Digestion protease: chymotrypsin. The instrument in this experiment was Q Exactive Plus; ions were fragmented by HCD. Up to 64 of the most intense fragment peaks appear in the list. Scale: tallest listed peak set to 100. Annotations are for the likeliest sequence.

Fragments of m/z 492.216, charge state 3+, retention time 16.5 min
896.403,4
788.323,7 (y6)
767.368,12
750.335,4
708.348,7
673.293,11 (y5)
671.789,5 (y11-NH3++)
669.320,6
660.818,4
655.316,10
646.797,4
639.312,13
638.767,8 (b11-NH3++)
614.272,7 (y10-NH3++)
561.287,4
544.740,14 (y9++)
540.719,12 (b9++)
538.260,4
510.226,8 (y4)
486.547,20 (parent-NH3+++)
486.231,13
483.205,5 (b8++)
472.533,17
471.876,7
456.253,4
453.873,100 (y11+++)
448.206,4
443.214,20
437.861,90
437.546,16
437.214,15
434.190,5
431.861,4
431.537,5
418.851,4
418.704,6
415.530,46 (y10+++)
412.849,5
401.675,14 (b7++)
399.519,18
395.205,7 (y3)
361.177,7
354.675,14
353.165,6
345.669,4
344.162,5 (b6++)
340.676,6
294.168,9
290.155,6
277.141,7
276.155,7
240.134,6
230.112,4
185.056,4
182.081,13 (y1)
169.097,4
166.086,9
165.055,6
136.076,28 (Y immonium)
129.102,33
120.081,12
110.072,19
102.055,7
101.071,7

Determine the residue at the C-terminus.
Y, that is, tyrosine.

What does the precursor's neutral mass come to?
The value is 1473.626 Da, the product of (m/z − 1.00728) and 3.

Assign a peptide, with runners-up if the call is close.
DDRGSRDYDRGY (confidence 0.99)